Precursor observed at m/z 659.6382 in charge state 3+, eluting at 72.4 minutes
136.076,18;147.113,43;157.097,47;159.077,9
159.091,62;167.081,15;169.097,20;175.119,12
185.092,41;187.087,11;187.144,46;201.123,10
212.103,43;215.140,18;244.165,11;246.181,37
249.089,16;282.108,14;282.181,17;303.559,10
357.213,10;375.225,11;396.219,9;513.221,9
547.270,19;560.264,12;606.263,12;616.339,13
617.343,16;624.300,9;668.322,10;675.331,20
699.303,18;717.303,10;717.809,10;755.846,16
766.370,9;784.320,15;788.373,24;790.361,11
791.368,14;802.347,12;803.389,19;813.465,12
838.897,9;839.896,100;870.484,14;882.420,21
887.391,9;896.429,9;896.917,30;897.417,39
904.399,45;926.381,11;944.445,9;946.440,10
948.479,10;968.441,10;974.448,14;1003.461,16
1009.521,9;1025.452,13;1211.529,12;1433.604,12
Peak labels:
m/z 147.113: y1
m/z 157.097: a2
m/z 159.091: imm(W)
m/z 167.081: b2-18
m/z 169.097: int. PA
m/z 185.092: b2
m/z 212.103: int. PN
m/z 246.181: y2
m/z 282.108: b3-17
m/z 282.181: int. PAL
m/z 357.213: y3-18
m/z 375.225: y3
m/z 513.221: y9^2+
m/z 547.270: y5
m/z 560.264: y14^3+
m/z 606.263: y10^2+
m/z 675.331: y6
m/z 699.303: y11^2+
m/z 755.846: y12^2+
m/z 791.368: y13^2+
m/z 839.896: y14^2+
m/z 896.917: y15^2+
m/z 897.417: y15^2+ M+1
m/z 926.381: y8
m/z 1025.452: y9
m/z 1211.529: y10
Leading candidate: SPNPALWWVNDQGDEVK, carrying a sodium ion in place of a proton (+21.982 Da) at an undetermined site
Est. probability: 90%
Organism: Bos taurus; Precursor neutral mass: 1975.893 Da

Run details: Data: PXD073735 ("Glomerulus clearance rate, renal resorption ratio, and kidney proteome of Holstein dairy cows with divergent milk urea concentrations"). The sample was taken from Bos taurus. Protein cleavage by trypsin. Spectra from Q Exactive HF.